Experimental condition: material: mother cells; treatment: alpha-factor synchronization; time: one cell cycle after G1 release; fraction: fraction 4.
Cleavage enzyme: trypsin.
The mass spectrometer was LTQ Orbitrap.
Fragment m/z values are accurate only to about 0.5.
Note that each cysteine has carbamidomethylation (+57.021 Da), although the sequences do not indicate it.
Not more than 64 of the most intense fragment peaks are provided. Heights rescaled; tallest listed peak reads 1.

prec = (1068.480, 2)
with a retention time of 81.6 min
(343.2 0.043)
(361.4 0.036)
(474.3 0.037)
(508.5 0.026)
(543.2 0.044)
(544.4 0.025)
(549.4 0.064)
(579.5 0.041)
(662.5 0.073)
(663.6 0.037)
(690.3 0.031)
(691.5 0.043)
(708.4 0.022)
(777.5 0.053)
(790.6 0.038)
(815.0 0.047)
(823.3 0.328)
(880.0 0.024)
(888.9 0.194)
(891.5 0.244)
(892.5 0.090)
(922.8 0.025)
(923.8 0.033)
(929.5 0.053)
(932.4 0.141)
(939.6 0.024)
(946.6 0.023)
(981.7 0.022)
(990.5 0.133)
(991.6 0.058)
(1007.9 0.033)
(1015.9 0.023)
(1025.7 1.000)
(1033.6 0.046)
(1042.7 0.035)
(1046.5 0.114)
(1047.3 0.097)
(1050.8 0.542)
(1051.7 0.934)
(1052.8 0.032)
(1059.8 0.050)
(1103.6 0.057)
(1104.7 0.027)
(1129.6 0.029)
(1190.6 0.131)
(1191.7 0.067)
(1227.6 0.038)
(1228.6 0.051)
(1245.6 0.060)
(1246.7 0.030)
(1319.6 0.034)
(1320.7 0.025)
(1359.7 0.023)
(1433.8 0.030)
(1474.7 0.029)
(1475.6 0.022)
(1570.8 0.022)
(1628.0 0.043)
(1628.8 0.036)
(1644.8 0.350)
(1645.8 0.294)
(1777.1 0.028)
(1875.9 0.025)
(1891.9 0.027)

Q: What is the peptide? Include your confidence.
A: CLSMPNNESLVNDLCQNK
Estimated probability: 99%

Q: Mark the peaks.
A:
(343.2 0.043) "b3-H2O"
(361.4 0.036) "?"
(474.3 0.037) "b4-H2O"
(508.5 0.026) "?"
(543.2 0.044) "?"
(544.4 0.025) "?"
(549.4 0.064) "y4"
(579.5 0.041) "?"
(662.5 0.073) "y5"
(663.6 0.037) "y5 13C"
(690.3 0.031) "?"
(691.5 0.043) "?"
(708.4 0.022) "?"
(777.5 0.053) "y6"
(790.6 0.038) "?"
(815.0 0.047) "?"
(823.3 0.328) "y14++"
(880.0 0.024) "?"
(888.9 0.194) "y15++"
(891.5 0.244) "y7"
(892.5 0.090) "y7 13C"
(922.8 0.025) "?"
(923.8 0.033) "?"
(929.5 0.053) "b8-NH3"
(932.4 0.141) "y16++"
(939.6 0.024) "?"
(946.6 0.023) "b8"
(981.7 0.022) "?"
(990.5 0.133) "y8"
(991.6 0.058) "y8 13C"
(1007.9 0.033) "?"
(1015.9 0.023) "?"
(1025.7 1.000) "?"
(1033.6 0.046) "b9"
(1042.7 0.035) "?"
(1046.5 0.114) "?"
(1047.3 0.097) "?"
(1050.8 0.542) "?"
(1051.7 0.934) "?"
(1052.8 0.032) "?"
(1059.8 0.050) "?"
(1103.6 0.057) "y9"
(1104.7 0.027) "y9 13C"
(1129.6 0.029) "b10-NH3"
(1190.6 0.131) "y10"
(1191.7 0.067) "y10 13C"
(1227.6 0.038) "b11-H2O"
(1228.6 0.051) "b11-NH3"
(1245.6 0.060) "b11"
(1246.7 0.030) "b11 13C"
(1319.6 0.034) "y11"
(1320.7 0.025) "y11 13C"
(1359.7 0.023) "b12"
(1433.8 0.030) "y12"
(1474.7 0.029) "b13"
(1475.6 0.022) "b13 13C"
(1570.8 0.022) "b14-NH3"
(1628.0 0.043) "?"
(1628.8 0.036) "?"
(1644.8 0.350) "y14"
(1645.8 0.294) "y14 13C"
(1777.1 0.028) "?"
(1875.9 0.025) "b16"
(1891.9 0.027) "?"

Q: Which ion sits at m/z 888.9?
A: The identity of the m/z 888.9 peak is y15++: the last 15 residues (MPNNESLVNDLCQNK), charge 2+.

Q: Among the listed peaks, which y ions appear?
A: y4, y5, y6, y7, y8, y9, y10, y11, y12, y14, y15 and y16.

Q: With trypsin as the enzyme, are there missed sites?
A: There are none.